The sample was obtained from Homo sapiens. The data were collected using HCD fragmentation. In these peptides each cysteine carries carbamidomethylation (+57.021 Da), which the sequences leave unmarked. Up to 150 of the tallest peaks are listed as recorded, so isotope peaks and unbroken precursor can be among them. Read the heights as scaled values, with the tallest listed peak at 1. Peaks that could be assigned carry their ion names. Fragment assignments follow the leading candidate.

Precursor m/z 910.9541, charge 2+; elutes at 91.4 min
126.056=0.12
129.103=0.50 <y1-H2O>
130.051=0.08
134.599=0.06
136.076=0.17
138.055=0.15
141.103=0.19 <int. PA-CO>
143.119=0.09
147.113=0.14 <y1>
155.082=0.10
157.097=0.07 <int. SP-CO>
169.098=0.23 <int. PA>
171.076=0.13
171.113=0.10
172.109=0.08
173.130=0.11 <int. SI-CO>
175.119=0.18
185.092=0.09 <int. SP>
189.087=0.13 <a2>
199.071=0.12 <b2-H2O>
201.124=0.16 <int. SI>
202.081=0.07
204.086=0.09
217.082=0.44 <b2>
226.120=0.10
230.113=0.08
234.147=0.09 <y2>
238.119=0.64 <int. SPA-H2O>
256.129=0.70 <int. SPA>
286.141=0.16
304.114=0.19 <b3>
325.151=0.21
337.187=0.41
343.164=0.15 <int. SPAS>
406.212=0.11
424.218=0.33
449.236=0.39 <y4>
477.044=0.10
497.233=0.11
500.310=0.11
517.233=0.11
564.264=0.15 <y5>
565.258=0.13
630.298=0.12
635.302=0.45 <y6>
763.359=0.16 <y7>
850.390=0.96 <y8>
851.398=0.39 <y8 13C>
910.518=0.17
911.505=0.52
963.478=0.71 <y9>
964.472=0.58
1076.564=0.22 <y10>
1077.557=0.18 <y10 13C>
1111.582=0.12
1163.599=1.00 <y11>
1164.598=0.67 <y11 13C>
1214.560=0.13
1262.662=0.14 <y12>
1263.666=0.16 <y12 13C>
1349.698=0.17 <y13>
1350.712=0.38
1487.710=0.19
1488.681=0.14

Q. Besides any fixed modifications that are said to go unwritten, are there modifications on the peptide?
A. No, there is none to report.

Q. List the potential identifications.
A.
- SESPASVSILSQADNTSK: very high

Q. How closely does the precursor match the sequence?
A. theoretical_mz=910.9473; error=+7.5 ppm.

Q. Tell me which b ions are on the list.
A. b2 and b3.